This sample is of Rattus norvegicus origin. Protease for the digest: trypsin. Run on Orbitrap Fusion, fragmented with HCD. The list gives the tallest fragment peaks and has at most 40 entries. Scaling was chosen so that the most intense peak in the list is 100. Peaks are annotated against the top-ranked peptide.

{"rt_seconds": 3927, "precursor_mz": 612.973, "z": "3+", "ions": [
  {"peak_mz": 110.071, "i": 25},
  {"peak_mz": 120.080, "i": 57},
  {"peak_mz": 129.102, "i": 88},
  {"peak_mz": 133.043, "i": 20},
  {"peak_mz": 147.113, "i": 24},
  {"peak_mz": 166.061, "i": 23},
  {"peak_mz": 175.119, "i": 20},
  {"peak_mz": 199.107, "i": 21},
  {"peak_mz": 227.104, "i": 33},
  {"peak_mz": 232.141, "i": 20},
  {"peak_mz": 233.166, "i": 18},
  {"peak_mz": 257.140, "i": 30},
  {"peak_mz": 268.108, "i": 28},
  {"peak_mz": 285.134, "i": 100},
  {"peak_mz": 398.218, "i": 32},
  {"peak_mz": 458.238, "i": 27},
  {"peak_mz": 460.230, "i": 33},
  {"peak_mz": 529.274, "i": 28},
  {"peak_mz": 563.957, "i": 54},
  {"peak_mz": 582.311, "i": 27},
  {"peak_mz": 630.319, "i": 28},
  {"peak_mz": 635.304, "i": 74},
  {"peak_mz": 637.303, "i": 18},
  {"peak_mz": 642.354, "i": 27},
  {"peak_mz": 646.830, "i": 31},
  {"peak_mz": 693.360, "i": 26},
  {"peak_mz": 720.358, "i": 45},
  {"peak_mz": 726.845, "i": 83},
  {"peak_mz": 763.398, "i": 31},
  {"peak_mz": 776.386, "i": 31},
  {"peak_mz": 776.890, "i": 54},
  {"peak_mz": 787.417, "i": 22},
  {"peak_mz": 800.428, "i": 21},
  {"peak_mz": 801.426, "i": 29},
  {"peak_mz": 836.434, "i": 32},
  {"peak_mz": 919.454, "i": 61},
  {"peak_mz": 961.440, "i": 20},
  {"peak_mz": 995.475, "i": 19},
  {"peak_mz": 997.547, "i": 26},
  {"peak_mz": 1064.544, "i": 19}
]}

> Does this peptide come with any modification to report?
Nope.

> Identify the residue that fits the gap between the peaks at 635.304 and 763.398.
A gap of 128.094 fits lysine (K), residue mass 128.095.

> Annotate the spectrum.
imm H = 110.071; imm F = 120.080; y1-H2O = 129.102; y1 = 147.113; a2 = 257.140; b2 = 285.134; b3 = 398.218; y14+++ = 563.957; y5 = 635.304; y12++ = 720.358; y6 = 763.398; y13++ = 776.890; b8 = 961.440

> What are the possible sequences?
1. FHIFTEDALKPEFDK (prob. 90%)